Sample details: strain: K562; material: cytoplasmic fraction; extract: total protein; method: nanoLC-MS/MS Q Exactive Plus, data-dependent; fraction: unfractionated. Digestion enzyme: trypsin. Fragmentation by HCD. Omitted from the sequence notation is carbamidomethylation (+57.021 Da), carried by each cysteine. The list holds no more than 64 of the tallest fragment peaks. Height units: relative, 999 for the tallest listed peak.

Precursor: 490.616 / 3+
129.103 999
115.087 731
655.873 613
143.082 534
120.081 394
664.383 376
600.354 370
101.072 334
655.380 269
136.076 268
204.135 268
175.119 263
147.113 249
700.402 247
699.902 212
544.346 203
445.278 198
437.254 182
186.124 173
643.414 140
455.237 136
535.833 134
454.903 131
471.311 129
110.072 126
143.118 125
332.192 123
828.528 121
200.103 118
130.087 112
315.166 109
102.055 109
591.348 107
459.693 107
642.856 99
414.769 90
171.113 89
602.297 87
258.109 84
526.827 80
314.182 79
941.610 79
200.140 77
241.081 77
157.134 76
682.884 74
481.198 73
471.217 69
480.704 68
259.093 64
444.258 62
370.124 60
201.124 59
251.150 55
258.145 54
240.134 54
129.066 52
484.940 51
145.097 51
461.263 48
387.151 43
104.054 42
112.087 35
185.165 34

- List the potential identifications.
  #1 AAQEELGKVVIQGK: very high

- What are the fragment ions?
  - Q immonium, 101.07
- E immonium, 102.06
- a2, 115.09
- y1-H2O, 129.10
- y1-NH3, 130.09
- b2, 143.08
- internal LG-CO, 143.12
- y1, 147.11
- internal LG, 171.11
- y2-H2O, 186.12
- internal AQ, 200.10
- y2, 204.14
- internal EE-H2O, 241.08
- internal QE, 258.11
- internal EE, 259.09
- y3-H2O, 314.18
- y3-NH3, 315.17
- y3, 332.19
- internal QEE, 387.15
- y8 2+, 414.77
- y4, 445.28
- b9-NH3 2+, 455.24
- y9 2+, 471.31
- p-NH3 3+, 484.94
- y10-H2O 2+, 526.83
- y10 2+, 535.83
- y5, 544.35
- y11-H2O 2+, 591.35
- y11 2+, 600.35
- y6, 643.41
- y12-H2O 2+, 655.38
- y12-NH3 2+, 655.87
- y12 2+, 664.38
- y13 2+, 699.90
- y13 2+ isotope, 700.40
- y8, 828.53
- y9, 941.61

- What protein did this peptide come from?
  FK506-binding protein-like (FKBPL, Q9UIM3), residues 321 to 334.

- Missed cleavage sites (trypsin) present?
  The peptide has 1, after K8.